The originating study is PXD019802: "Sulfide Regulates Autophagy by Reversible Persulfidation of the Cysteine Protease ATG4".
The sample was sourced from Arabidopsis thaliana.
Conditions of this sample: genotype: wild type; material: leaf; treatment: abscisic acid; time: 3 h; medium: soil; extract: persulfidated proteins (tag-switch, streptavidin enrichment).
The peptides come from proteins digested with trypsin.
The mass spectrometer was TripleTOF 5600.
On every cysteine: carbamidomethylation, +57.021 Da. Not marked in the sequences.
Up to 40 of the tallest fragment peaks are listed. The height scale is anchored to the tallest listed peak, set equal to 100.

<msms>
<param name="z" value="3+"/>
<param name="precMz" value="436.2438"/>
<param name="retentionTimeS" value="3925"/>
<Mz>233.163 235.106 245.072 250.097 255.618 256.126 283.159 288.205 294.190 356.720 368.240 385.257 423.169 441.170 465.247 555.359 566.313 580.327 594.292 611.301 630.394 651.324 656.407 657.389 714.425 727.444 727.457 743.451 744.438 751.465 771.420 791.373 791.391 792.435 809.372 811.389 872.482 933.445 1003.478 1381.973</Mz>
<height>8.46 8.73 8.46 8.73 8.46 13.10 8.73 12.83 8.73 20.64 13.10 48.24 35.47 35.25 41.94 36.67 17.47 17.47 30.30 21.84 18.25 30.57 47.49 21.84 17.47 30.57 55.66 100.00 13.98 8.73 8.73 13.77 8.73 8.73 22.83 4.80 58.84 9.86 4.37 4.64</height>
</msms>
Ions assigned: y(2) at 288.205; y(3) at 385.257; y(5) at 555.359; y(6) at 656.407; b(4) at 441.170; b(8) at 809.372; b(4)-H2O at 423.169; b(8)-H2O at 791.373
Proposed peptide: HSESPITGIPIR (prob. 0.99)
PTMs: none
Formula: C57H95N17O18
Error: +4.2 ppm
Intensity explained: 28%
Backbone bonds with an ion: 6 of 11